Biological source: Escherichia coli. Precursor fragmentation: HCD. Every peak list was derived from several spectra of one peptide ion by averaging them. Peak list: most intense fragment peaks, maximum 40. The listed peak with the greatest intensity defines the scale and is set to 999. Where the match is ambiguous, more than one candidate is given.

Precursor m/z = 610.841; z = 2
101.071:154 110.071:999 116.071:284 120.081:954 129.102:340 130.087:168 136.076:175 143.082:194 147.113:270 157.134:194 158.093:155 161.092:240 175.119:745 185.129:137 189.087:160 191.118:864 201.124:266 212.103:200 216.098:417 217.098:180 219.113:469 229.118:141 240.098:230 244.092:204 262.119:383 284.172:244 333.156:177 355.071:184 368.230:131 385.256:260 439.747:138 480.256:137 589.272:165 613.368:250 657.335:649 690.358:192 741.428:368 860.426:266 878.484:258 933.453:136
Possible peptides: {"QTLHQVEPLR": "near certain, 99%"}
Modified residues: none
Calculated mass: 1219.6673 Da
Intensity explained: 33%
Bonds covered: 5 of 9
Source protein: Phenylacetic acid degradation protein PaaY (paaY, P77181)
Residues: 168-177
Organism: Escherichia coli
Residues whose order the peaks leave open: Q1-L3, V6-E7, P8-L9
Peaks accounted for:
mz,ion
110.071,imm. H
175.119,y1
741.428,y6
385.256,y3
878.484,y7
613.368,y5
212.103,b2-H2O
690.358,b6-NH3
158.093,y1-NH3
101.071,a1
439.747,y7^2
480.256,b4
368.230,y3-NH3